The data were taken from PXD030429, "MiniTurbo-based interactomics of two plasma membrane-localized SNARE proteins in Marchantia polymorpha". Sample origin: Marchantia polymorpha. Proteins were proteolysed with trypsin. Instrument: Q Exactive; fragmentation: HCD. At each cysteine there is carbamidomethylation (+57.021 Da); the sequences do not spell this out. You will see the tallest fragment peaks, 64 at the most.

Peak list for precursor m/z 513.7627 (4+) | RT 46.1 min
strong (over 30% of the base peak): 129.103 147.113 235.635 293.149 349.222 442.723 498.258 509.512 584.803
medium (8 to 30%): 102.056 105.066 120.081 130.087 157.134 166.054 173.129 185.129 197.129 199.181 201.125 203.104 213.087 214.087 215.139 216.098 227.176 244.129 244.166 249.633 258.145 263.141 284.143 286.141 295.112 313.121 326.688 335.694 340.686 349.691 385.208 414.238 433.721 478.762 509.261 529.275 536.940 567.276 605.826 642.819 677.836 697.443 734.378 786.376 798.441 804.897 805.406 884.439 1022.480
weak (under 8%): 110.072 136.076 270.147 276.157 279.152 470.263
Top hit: FRGHSLADPDELRNPAEK (confidence 99%)
PTMs: none | Monoisotopic mass: 2051.0185 Da | Intensity explained: 63% | Backbone bonds with an ion: 10 of 17 | From protein: Pyruvate dehydrogenase E1 component subunit alpha (AXG93_1052s1020, A0A176VU04) | Location: 329-346 | Neutral mass: 2051.022 Da
Fragment annotation: y1 = 147.113, y2 = 276.157, y7(2+) = 414.238, y8(2+) = 478.762, y10(2+) = 584.803, y12(2+) = 677.836, y13(2+) = 734.378, b4 = 498.258, b4(2+) = 249.633, b5(2+) = 293.149, b6(2+) = 349.691, b7(2+) = 385.208, b8 = 884.439, b8(2+) = 442.723, b14(2+) = 804.897, b14(3+) = 536.940, y1-18 = 129.103, y1-17 = 130.087, y2-18 = 258.145, b5-18 = 567.276, b5-18(2+) = 284.143, b6-18(2+) = 340.686, b8-18(2+) = 433.721, a4 = 470.263, precursor-18(4+) = 509.261, precursor-17(4+) = 509.512, internal LA-28 = 157.134, internal SL-28 = 173.129, internal LA = 185.129, internal SL = 201.125, internal DP = 213.087, imm(E) = 102.056, imm(H) = 110.072, imm(F) = 120.081, b14(2+) iso1 = 805.406